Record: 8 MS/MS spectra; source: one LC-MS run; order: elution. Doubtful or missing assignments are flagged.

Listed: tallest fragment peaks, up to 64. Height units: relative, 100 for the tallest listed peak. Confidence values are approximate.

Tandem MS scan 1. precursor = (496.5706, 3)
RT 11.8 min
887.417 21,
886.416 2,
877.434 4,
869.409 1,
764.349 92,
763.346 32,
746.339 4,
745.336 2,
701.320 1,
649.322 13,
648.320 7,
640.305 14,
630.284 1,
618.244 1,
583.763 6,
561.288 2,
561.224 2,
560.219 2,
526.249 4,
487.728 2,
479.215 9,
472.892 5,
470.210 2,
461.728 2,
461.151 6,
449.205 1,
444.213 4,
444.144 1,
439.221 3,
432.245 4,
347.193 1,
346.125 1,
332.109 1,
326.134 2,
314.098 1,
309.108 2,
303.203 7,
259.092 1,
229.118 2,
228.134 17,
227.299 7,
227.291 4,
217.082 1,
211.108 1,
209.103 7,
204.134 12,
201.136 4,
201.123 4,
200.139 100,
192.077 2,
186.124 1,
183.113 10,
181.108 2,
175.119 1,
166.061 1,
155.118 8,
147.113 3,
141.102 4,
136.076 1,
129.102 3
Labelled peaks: 175.119 [y1]; 181.108 [a2]; 209.103 [b2]; 347.193 [y5++]; 461.728 [y8++]; 472.892 [y12+++]; 526.249 [y9++]; 583.763 [y10++]; 640.305 [y11++]
Candidates:
1. AHLDEGGDRFTNR [90%]
PTMs: none; Molecular formula: C61H94N22O22; Calculated mass: 1486.6913 Da; Matched intensity: 9%; Taxon: Homo sapiens
Probable co-eluting peptide: NIDSEEVGK, charge 2, m/z 495.74; its peaks: 147.113 [y1]; 204.134 [y2]; 228.134 [b2]; 303.203 [y3]; 432.245 [y4]; 561.288 [y5]; 648.320 [y6]; 763.346 [y7]

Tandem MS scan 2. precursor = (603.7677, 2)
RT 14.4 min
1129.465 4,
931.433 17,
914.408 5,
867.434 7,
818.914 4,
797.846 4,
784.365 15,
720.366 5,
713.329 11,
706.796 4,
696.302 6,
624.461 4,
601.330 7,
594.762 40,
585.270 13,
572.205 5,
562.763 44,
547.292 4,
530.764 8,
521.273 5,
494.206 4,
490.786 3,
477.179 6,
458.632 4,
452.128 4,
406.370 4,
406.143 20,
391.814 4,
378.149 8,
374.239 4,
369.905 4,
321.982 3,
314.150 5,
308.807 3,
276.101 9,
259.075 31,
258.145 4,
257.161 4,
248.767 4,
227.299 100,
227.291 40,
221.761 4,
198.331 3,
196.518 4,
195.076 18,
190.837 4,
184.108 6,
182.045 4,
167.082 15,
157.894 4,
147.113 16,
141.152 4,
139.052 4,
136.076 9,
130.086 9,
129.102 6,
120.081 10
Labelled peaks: 120.081 [Imm-F]; 129.102 [y1-H2O]; 130.086 [y1-NH3]; 136.076 [Imm-Y]; 147.113 [y1]; 257.161 [y2-H2O]; 258.145 [y2-NH3]; 259.075 [b2-NH3]; 276.101 [b2]; 406.143 [b3-NH3]; 477.179 [b4-NH3]; 494.206 [b4]; 521.273 [y4-CH4SO]; 585.270 [y4]; 594.762 [precursor-H2O++]; 696.302 [y5-NH3]; 713.329 [y5]; 720.366 [y6-CH4SO]; 784.365 [y6]; 867.434 [y7-CH4SO]; 914.408 [y7-NH3]; 931.433 [y7]
Candidates:
1. QM[Oxidation]FAQM[Oxidation]YQK [99%]
PTMs: oxidation on M2 and oxidation on M6; Molecular formula: C52H79N13O16S2; Calculated mass: 1205.5209 Da; Matched intensity: 42%; Taxon: Homo sapiens

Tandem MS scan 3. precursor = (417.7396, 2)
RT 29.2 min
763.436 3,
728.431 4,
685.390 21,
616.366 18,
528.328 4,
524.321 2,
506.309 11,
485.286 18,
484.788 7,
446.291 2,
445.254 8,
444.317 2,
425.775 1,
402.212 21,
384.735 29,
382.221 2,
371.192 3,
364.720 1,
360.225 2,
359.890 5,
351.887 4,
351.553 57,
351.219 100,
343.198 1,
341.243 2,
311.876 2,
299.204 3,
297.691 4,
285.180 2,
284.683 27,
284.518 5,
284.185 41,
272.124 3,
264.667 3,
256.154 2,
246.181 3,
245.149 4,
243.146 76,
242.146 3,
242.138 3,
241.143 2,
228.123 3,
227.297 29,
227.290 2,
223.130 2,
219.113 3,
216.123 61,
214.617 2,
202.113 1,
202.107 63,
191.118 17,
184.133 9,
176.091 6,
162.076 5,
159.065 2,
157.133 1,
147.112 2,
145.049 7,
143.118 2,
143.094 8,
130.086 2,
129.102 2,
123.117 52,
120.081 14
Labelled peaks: 120.081 [Imm-F]; 129.102 [y1-H2O]; 130.086 [y1-NH3]; 147.112 [y1]; 191.118 [a2]; 219.113 [b2]; 246.181 [y2]; 382.221 [y7++]; 444.317 [y4]; 616.366 [y6]; 763.436 [y7]
Candidates:
1. AFGDVVVK [90%]
PTMs: none; Molecular formula: C39H63N9O11; Calculated mass: 833.4647 Da; Matched intensity: 8%; Taxon: Homo sapiens

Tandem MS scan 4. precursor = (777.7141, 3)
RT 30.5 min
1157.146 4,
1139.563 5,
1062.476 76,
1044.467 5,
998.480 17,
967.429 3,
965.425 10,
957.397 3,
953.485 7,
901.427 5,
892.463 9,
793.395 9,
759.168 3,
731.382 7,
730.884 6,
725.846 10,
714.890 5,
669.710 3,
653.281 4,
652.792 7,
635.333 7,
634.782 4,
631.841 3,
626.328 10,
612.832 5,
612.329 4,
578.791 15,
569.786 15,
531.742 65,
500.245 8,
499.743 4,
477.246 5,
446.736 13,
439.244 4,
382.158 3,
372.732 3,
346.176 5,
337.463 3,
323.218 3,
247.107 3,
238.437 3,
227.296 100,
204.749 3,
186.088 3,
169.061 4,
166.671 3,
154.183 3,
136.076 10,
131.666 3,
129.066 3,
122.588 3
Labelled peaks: 136.076 [Imm-Y]; 169.061 [b2-NH3]; 186.088 [b2]; 439.244 [b4]; 446.736 [b8++]; 499.743 [y9-CH4SO++]; 531.742 [y9++]; 569.786 [b10-H2O++]; 578.791 [b10++]; 626.328 [b11-H2O++]; 635.333 [b11++]; 653.281 [y5]; 793.395 [b7]; 892.463 [b8]; 901.427 [y8-CH4SO]; 965.425 [y8]; 998.480 [y9-CH4SO]; 1044.467 [y9-H2O]; 1062.476 [y9]
Candidates:
1. GQPREPQVYTLPPSQEEM[Oxidation]TK [90%]
PTMs: oxidation on M18; Molecular formula: C100H159N27O35S; Calculated mass: 2330.1213 Da; Matched intensity: 55%; Taxon: Homo sapiens

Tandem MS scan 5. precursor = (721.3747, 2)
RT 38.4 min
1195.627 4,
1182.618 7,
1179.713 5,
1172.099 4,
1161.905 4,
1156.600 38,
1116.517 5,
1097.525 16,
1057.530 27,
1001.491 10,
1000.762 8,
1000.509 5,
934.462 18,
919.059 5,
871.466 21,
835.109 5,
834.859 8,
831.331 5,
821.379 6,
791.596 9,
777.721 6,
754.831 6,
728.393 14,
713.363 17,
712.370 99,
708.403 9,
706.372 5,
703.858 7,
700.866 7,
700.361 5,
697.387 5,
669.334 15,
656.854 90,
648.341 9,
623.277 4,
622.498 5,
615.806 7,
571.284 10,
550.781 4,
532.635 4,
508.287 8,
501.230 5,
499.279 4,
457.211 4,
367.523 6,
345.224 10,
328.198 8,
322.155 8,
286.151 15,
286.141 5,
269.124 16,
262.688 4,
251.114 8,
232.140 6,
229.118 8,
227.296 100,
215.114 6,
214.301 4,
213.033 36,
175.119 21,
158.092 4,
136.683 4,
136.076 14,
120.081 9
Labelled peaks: 136.076 [Imm-Y]; 158.092 [y1-NH3]; 175.119 [y1]; 215.114 [y2-NH3]; 232.140 [y2]; 269.124 [b2-NH3]; 286.141 [internal-VGE]; 286.151 [b2]; 328.198 [y3-NH3]; 345.224 [y3]; 508.287 [y4]; 571.284 [b5]; 648.341 [y11-NH3++]; 656.854 [y11++]; 708.403 [y6]; 712.370 [precursor-H2O++]; 821.379 [b7]; 871.466 [y7]; 934.462 [b8]; 1000.509 [y8]; 1057.530 [y9]; 1097.525 [b9]; 1156.600 [y10]
Candidates:
1. ERVGEYSLYIGR [99%]
PTMs: none; Molecular formula: C64H100N18O20; Calculated mass: 1440.7361 Da; Matched intensity: 54%; Taxon: Homo sapiens

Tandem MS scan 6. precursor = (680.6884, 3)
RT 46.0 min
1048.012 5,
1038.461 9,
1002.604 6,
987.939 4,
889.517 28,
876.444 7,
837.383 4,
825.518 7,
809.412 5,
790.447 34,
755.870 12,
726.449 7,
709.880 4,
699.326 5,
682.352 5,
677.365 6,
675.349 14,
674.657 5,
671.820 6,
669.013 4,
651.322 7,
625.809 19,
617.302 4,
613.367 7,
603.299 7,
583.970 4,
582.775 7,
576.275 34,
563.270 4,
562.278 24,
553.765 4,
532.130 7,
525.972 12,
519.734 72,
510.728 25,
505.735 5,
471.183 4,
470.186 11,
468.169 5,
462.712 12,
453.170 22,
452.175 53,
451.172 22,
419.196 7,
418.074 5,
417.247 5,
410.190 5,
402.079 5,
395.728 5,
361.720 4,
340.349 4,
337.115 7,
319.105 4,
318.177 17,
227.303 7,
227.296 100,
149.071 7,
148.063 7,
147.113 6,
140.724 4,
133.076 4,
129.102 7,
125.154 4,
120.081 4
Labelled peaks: 129.102 [y1-H2O]; 147.113 [y1]; 318.177 [y3]; 395.728 [y7++]; 410.190 [b7-H2O++]; 417.247 [y4]; 419.196 [b7++]; 462.712 [b8++]; 510.728 [b9-H2O++]; 519.734 [b9++]; 576.275 [b10++]; 613.367 [y6-CH4SO]; 617.302 [b11-NH3++]; 625.809 [b11++]; 651.322 [b5]; 677.365 [y6]; 682.352 [b12++]; 726.449 [y7-CH4SO]; 755.870 [b13++]; 790.447 [y7]; 825.518 [y8-CH4SO]; 837.383 [b7]; 889.517 [y8]; 1002.604 [y9]; 1038.461 [b9]
Candidates:
1. ELRDHADSNIVIM[Oxidation]LVGNK [99%]
PTMs: oxidation on M13; Molecular formula: C86H146N26O29S; Calculated mass: 2039.0470 Da; Matched intensity: 46%

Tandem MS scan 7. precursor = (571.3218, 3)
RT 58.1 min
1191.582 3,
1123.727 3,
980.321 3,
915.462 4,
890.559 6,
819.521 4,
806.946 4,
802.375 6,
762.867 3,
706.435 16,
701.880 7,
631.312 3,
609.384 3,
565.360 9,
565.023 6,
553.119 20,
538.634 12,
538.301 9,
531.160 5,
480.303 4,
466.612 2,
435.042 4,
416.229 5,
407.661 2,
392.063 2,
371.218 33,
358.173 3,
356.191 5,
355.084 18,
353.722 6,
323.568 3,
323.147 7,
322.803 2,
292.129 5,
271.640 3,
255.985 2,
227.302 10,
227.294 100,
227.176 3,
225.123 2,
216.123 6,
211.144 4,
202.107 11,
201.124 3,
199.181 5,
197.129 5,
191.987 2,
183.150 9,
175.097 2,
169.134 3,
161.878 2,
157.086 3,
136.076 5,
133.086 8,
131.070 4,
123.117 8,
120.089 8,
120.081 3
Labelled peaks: none
Candidates: unidentified

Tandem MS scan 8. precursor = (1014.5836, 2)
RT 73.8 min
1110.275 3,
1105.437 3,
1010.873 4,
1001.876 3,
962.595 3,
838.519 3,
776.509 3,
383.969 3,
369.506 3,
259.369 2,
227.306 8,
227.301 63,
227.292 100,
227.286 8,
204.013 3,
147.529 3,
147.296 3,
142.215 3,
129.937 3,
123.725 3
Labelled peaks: none
Candidates: no peptide assigned

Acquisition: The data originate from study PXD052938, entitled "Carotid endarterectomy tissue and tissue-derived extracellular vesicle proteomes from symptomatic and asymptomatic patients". The sample is from Homo sapiens. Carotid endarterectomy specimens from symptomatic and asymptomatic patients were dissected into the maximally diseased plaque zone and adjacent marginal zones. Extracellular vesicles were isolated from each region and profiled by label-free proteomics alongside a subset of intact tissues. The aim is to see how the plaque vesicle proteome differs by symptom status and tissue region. The peptides result from digestion with trypsin. Fragmentation was carried out by HCD, with Orbitrap Exploris 480 as the instrument.